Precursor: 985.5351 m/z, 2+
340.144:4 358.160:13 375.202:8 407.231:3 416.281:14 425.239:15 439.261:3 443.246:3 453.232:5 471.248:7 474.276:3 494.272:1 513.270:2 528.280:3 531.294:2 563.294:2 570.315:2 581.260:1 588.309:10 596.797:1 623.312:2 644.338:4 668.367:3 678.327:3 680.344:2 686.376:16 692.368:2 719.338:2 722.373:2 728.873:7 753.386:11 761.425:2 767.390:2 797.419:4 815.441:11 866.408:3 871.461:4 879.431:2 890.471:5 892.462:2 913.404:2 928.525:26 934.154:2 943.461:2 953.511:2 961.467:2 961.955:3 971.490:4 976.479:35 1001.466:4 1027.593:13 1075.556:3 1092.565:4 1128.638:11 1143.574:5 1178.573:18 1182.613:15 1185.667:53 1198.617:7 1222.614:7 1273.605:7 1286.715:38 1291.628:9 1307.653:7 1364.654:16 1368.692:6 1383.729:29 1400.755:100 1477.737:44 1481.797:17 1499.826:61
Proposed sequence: (fo)-EVTIVNTGTVLQVGDGIAR
How sure: 75%
Not ruled out: EVT(fo)IVNTGTVLQVGDGIAR - 15%
Positional isomers that this scan does not fully resolve.
Source protein: ATP synthase subunit alpha, chloroplastic (atpA, P56757) | Position in protein: 23-41 | Organism: Arabidopsis thaliana
Peak identities, taking the likeliest candidate:
* 358.160 = b3
* 453.232 = b4-H2O
* 471.248 = b4
* 513.270 = y5-H2O
* 531.294 = y5
* 570.315 = b5
* 588.309 = y6
* 692.368 = y14-NH3^2
* 767.390 = b7-H2O
* 797.419 = y8-H2O
* 815.441 = y8
* 928.525 = y9
* 943.461 = b9
* 1027.593 = y10
* 1128.638 = y11
* 1185.667 = y12
* 1286.715 = y13
* 1383.729 = y14-NH3
* 1400.755 = y14
* 1481.797 = y15-H2O
* 1499.826 = y15

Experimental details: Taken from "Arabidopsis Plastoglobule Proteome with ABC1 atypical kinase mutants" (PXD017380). The biological material was derived from Arabidopsis thaliana. The sample was digested using trypsin. For these measurements the instrument was Q Exactive.